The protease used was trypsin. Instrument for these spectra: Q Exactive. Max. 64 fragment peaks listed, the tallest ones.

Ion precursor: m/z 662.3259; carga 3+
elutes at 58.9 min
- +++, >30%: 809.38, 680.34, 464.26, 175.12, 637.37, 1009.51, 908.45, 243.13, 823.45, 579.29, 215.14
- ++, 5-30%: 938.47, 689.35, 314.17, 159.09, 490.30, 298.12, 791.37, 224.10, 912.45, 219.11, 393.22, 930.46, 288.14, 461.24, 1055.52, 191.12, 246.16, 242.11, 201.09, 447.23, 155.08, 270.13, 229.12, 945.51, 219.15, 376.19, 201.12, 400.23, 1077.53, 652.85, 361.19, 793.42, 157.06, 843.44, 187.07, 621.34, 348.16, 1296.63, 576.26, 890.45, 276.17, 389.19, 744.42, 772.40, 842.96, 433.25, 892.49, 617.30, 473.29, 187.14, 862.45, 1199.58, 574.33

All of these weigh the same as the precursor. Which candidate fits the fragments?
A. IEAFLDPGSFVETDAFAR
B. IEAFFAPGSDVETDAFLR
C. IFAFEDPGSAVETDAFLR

The answer is A.

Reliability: 99%
What each peak is:
| m/z | ion |
|---|---|
| 155.08 | int. PG |
| 175.12 | y1 |
| 187.07 | int. DA |
| 191.12 | int. AF-CO |
| 201.09 | int. EA |
| 201.12 | int. LD-CO |
| 215.14 | a2 |
| 219.11 | int. AF |
| 224.10 | int. PGS-H2O |
| 229.12 | int. LD |
| 242.11 | int. PGS |
| 243.13 | b2 |
| 246.16 | y2 |
| 314.17 | b3 |
| 348.16 | int. EAF |
| 376.19 | int. FLD |
| 389.19 | int. PGSF |
| 393.22 | y3 |
| 433.25 | a4 |
| 447.23 | int. AFLD |
| 461.24 | b4 |
| 464.26 | y4 |
| 574.33 | b5 |
| 579.29 | y5 |
| 617.30 | int. PGSFVE |
| 680.34 | y6 |
| 689.35 | b6 |
| 791.37 | y7-H2O |
| 809.38 | y7 |
| 890.45 | y8-H2O |
| 908.45 | y8 |
| 912.45 | b9-H2O |
| 930.46 | b9 |
| 1055.52 | y9 |
| 1077.53 | b10 |
| 1199.58 | y11 |
| 1296.63 | y12 |
Probably mixed in: EWADWFTLTR (2+, m/z 662.82): y2 276.17, y4 490.30, y5 637.37, y6 823.45, y7 938.47, y8 1009.51